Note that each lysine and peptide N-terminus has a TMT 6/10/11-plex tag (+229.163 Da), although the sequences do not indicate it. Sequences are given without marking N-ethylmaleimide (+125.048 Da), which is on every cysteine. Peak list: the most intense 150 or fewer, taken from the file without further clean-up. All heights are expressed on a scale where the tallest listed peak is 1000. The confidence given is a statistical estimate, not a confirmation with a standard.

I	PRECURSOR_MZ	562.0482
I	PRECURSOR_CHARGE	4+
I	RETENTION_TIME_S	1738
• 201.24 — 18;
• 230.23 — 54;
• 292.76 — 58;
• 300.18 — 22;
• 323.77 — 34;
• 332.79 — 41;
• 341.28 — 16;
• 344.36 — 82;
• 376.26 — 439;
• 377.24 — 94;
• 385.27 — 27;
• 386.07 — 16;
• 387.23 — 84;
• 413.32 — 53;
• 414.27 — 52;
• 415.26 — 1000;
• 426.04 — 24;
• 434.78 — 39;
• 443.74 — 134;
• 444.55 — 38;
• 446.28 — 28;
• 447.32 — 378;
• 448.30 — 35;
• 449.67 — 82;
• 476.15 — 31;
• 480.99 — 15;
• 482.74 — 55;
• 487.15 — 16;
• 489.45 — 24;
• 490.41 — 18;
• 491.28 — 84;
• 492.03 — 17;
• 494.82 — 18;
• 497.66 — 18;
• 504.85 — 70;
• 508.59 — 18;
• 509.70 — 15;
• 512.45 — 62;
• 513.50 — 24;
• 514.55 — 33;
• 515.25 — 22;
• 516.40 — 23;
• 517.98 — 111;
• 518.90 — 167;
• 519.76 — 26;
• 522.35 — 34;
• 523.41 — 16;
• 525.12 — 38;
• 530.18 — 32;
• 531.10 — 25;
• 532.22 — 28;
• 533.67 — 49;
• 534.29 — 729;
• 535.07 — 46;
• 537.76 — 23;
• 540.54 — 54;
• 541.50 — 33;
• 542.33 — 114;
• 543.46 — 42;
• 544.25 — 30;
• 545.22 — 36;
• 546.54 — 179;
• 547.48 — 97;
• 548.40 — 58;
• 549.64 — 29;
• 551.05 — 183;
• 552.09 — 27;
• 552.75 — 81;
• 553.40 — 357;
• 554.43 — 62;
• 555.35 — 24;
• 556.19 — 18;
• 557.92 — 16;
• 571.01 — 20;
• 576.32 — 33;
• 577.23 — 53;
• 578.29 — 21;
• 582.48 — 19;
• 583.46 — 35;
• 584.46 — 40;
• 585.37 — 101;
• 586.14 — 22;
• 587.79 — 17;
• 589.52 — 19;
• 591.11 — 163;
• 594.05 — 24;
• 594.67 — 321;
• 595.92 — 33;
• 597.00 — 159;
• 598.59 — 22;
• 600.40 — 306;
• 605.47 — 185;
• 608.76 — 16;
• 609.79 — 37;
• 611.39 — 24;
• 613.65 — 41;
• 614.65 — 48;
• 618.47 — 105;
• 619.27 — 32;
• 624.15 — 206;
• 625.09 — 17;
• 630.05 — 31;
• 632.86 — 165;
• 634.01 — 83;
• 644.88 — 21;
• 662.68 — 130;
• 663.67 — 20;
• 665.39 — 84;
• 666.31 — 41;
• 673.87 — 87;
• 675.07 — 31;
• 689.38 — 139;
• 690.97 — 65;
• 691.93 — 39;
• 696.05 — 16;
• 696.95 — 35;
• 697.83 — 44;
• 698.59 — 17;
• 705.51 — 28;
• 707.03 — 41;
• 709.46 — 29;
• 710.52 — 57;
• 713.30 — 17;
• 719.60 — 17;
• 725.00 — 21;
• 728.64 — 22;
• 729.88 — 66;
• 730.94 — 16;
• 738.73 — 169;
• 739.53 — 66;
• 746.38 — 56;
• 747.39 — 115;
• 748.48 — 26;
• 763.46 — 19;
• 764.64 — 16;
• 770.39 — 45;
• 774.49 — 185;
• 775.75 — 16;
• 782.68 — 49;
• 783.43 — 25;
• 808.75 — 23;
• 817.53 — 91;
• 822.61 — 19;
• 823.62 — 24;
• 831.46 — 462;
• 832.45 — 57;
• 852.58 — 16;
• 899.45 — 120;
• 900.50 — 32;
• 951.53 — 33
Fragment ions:
m/z 376.26: y1 +K
m/z 447.32: y2 +A
m/z 584.46: y3 +H
m/z 491.28: y7 2+
m/z 605.47: y8 2+ +C
m/z 673.87: y9 2+ +H
m/z 449.67: y9 3+
m/z 542.33: b3 +VNV
m/z 770.39: b4 +C
m/z 899.45: b5 +E
m/z 518.90: b6 2+ +H
m/z 632.86: b7 2+ +C
m/z 689.38: b8 2+ +L
m/z 774.49: b10 2+ +VA
m/z 831.46: b11 2+ +N
m/z 600.40: b12 3+ +H
m/z 415.26: a2
m/z 738.73: y10 2+ or b9 2+
m/z 377.24: y1 iso1
m/z 448.30: y2 iso1
m/z 543.46: b3 iso1
m/z 900.50: b5 iso1
Peptide matches: {"VNVCEHCLVANHAK": "secure, 99%"}
Mods: only the fixed ones; Calculated mass: 2244.1549 Da; Backbone bonds with an ion: 10 of 13; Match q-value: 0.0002; From protein: Zinc finger protein-like 1 (Zfpl1, Q9DB43); Protein positions: 21-34; Species: Mus musculus

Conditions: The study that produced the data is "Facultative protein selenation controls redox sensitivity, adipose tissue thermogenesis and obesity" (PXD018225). Sample organism: Mus musculus. Tissue homogenized with TCEP and iodoacetamide or NEM alkylation, LysC/trypsin digestion, C18 SPE; nanoLC C18 180 min gradient, data-dependent MS/MS on Orbitrap (Fusion/Velos), some experiments with TMT SPS-MS3 quantitation. Protein digestion was performed with trypsin. Which instrument and fragmentation? LTQ Orbitrap Velos and CID. Fragments were measured at unit resolution, so match them within 0.5 m/z.